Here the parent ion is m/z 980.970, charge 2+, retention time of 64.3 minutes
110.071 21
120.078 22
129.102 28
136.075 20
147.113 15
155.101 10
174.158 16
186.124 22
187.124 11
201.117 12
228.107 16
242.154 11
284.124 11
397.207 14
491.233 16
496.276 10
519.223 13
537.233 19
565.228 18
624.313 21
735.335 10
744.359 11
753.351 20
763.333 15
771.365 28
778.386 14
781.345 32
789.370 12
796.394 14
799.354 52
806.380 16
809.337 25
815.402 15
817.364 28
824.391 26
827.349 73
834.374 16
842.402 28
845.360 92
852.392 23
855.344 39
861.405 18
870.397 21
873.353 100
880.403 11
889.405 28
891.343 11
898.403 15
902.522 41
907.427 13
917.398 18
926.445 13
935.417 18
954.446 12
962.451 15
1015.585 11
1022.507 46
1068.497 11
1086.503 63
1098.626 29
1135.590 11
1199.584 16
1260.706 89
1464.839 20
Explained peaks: y6 = 624.313, y7 = 771.365, y8 = 842.402, y10 = 1086.503, y11 = 1199.584, y15^2 = 815.402, y8-18 = 824.391, y10-64 = 1022.507, y10-18 = 1068.497, y11-64 = 1135.590, y15-18^2 = 806.380, Imm-H = 110.071, Imm-F = 120.078
Ranked matches:
1. VMTMGELLPM[Oxidation]AFGPSHLN (prob. 0.90)
PTMs: oxidation on M10
Formula: C86H137N21O25S3
Monoisotopic mass: 1959.9257 Da
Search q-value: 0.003
Residues the ladder does not order: V1-T3, M4-L7, P9-M10, G13-N18

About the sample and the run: Protein cleavage by trypsin.